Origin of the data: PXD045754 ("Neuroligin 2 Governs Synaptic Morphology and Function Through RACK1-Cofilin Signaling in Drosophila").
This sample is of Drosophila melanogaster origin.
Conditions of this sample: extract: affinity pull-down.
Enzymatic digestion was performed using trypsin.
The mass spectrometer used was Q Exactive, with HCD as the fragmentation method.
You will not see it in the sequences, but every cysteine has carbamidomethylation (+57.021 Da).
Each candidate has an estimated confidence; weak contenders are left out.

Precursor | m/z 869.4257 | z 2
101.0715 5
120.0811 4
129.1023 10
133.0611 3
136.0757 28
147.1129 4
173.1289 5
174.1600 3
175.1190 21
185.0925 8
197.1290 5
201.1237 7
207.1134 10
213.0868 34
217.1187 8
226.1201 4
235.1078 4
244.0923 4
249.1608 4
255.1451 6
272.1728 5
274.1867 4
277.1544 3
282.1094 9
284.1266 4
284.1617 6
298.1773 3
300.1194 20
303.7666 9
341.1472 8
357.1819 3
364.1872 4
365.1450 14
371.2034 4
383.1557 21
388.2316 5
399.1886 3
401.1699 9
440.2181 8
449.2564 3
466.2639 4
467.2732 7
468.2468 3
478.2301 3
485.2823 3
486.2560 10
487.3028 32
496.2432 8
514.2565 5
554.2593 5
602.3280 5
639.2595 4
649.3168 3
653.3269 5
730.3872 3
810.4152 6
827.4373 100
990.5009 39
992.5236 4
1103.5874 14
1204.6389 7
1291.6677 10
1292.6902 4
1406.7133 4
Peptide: YAPDSTLYPQDVNVR
Probability correct: 99%
Modifications: none
Share of listed intensity explained: 70%
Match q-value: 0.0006
Source protein: GST-containing FLYWCH zinc-finger protein (gfzf, Q6NP69)
Position in protein: 887-901
Taxon: Drosophila melanogaster
Order not fixed by the main ion series: Y1-A2
Matched peaks: 175.1190 [y1], 274.1867 [y2], 388.2316 [y3], 487.3028 [y4], 602.3280 [y5], 730.3872 [y6], 827.4373 [y7], 990.5009 [y8], 1103.5874 [y9], 1204.6389 [y10], 1291.6677 [y11], 1406.7133 [y12], 235.1078 [b2], 371.2034 [y3-17], 810.4152 [y7-17], 207.1134 [a2], 185.0925 [int. PD-28], 213.0868 [int. PD], 226.1201 [int. PQ], 244.0923 [int. QD], 249.1608 [int. LY-28], 277.1544 [int. LY], 282.1094 [int. PDS-18], 284.1266 [int. APD], 300.1194 [int. PDS], 341.1472 [int. PQD], 401.1699 [int. PDST], 440.2181 [int. PQDV], 554.2593 [int. PQDVN], 653.3269 [int. PQDVNV], 101.0715 [immonium Q], 136.0757 [immonium Y]